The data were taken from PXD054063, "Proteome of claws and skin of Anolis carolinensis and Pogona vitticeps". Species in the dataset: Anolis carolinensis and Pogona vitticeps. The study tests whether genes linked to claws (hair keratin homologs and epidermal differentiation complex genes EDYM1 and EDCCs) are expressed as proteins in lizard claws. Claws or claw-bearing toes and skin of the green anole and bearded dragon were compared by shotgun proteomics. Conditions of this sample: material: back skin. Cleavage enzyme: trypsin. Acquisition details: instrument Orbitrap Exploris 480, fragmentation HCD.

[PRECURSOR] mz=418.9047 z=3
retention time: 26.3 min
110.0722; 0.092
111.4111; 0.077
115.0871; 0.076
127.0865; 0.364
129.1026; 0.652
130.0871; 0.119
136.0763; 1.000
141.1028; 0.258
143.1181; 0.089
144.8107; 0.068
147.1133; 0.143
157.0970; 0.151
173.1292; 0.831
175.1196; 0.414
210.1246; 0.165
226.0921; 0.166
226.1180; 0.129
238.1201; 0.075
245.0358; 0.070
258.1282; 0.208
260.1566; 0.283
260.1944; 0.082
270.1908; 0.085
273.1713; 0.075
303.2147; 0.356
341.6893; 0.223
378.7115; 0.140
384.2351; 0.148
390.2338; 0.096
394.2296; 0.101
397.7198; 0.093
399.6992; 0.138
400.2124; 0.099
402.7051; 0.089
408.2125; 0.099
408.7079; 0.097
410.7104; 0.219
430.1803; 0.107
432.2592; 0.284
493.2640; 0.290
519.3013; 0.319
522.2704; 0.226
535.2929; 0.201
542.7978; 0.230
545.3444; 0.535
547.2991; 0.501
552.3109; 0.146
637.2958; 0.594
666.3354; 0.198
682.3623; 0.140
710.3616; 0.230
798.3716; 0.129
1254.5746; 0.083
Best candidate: IRNYYLEKR - almost certain
Modifications: none
Theoretical neutral mass: 1253.6881 Da
Precursor error: +3.4 ppm
Explained intensity: 39%
Neutral mass: 1253.692 Da
What each peak is: 136.0763 -> immonium Y, 545.3444 -> y4, 547.2991 -> b4, 175.1196 -> y1, 127.0865 -> b2-NH3^2, 303.2147 -> y2, 519.3013 -> a4, 493.2640 -> y7^2, 432.2592 -> y3, 710.3616 -> b5, 384.2351 -> b3, 270.1908 -> b2, 273.1713 -> y4^2